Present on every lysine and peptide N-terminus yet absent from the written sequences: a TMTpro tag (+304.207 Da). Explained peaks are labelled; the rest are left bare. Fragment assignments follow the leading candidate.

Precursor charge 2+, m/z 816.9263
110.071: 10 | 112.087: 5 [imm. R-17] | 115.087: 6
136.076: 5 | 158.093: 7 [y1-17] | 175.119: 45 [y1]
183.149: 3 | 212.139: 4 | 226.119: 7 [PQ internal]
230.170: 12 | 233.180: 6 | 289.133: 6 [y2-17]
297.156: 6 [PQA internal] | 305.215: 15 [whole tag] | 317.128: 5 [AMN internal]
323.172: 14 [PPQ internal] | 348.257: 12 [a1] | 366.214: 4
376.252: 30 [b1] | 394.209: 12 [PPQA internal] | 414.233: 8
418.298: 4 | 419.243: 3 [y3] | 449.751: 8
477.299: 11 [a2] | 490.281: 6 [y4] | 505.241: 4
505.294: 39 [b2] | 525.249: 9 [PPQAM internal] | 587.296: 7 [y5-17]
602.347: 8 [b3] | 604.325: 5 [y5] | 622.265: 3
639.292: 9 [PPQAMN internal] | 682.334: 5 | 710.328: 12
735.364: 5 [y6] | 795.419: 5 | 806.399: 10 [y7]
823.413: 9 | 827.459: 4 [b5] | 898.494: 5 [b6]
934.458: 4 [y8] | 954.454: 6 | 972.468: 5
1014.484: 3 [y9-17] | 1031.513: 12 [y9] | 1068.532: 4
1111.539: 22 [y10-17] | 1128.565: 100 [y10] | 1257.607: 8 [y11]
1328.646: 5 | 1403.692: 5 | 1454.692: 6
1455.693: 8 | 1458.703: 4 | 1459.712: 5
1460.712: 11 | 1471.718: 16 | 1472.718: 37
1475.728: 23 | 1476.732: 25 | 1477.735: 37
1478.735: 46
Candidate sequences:
1. AEPPQAMNALMR: 99%
PTMs: only the fixed ones; Formula: C63[13C]7H118N18[15N]2O20S2; Calculated monoisotopic mass: 1631.8448 Da; Error: -4.1 ppm; Cleavages seen: 10 of 11; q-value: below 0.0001; Protein's organism: Homo sapiens; Measured neutral mass: 1631.838 Da

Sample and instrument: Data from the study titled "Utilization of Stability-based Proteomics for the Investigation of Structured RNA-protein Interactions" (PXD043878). Species: Homo sapiens. Conditions of this sample: strain: LNCaP; material: nuclear lysate. The enzyme used for digestion was trypsin. These are HCD spectra acquired on Orbitrap Exploris 480.